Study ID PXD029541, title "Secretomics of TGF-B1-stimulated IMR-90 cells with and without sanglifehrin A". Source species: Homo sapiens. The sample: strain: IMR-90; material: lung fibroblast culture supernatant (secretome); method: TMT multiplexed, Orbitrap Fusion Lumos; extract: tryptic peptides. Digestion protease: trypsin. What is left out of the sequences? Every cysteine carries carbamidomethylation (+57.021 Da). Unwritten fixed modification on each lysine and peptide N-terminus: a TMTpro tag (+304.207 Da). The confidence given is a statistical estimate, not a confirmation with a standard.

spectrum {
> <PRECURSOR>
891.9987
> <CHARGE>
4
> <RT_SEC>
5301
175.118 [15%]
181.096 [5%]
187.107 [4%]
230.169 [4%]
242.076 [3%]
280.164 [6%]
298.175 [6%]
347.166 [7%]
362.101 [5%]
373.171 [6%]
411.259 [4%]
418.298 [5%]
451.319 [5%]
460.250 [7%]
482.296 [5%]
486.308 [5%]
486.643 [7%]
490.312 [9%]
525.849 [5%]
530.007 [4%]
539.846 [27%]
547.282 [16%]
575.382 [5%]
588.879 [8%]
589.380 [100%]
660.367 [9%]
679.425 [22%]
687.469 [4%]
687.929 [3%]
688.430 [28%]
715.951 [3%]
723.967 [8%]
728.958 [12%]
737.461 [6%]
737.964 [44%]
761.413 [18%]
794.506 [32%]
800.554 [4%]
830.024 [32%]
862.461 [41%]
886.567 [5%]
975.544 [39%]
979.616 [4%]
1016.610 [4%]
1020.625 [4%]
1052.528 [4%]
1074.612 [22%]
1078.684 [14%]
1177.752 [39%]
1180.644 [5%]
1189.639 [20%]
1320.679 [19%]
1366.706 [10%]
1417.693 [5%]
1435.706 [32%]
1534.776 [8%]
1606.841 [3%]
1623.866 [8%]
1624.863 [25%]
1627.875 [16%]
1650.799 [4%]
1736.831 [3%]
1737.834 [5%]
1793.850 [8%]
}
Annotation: 175.118 y1 +R, 347.166 y3 +GD, 460.250 y4 +L, 547.282 y5 +S, 660.367 y6 +L, 761.413 y7 +T, 862.461 y8 +T, 975.544 y9 +L, 1074.612 y10 +V, 1189.639 y11 +D, 1320.679 y12 +M, 1435.706 y13 +D, 1534.776 y14 +V, 1736.831 y16 +SD, 1793.850 y17 +G, 979.616 b3 +KQN, 490.312 b3++, 1078.684 b4 +V, 539.846 b4++, 1177.752 b5 +V, 589.380 b5++, 688.430 b7++ +PT, 737.964 b8++ +V, 794.506 b9++ +L, 830.024 b10++ +A, 886.567 b11++ +L, 1417.693 y13-H2O, 679.425 b7-H2O++, 728.958 b8-H2O++, 280.164 internal VPT-H2O, 298.175 internal VPT, 362.101 internal DMD, 373.171 internal LGSD, 411.259 internal PTVL, 482.296 internal PTVLA, 1737.834 y16 isotope
Putative peptide: KQNVVPTVLALGSDVDMDVLTTLSLGDR, 0.99
PTMs: only the fixed ones
Elemental formula: C143[13C]14H268N36[15N]4O50S
Monoisotopic mass: 3563.9730 Da
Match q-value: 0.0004
Source protein: Collagen alpha-2(VI) chain (COL6A2, P12110)
Protein positions: 966-993
Order not fixed by the main ion series: K1-N3, P6-T7, S13-D14, G26-D27